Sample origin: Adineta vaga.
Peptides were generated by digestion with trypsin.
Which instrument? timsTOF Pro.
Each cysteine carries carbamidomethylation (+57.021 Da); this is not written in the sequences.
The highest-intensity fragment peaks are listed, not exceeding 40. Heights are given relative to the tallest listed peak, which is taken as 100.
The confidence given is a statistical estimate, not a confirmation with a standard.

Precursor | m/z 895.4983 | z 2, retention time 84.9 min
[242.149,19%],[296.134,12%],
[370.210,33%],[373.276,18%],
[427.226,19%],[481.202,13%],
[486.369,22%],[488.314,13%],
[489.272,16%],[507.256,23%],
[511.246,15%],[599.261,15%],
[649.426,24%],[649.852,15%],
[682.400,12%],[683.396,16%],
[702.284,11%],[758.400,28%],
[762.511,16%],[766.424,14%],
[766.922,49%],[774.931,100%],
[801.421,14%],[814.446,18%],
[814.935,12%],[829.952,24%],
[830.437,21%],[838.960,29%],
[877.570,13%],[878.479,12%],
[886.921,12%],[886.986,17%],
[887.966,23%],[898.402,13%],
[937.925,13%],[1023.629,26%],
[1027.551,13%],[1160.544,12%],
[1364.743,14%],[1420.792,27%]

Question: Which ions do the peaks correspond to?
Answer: 242.149 [b2], 370.210 [b3], 373.276 [y3], 427.226 [b4], 486.369 [y4], 507.256 [b5-NH3], 649.426 [y5], 762.511 [y6], 766.424 [y13-NH3²⁺], 774.931 [y13²⁺], 829.952 [y14-H2O²⁺], 830.437 [y14-NH3²⁺], 838.960 [y14²⁺], 886.986 [precursor-NH3²⁺], 1023.629 [y8], 1420.792 [y12]

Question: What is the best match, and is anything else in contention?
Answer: {"IQQGPNEFNIYLLLK": "99%"}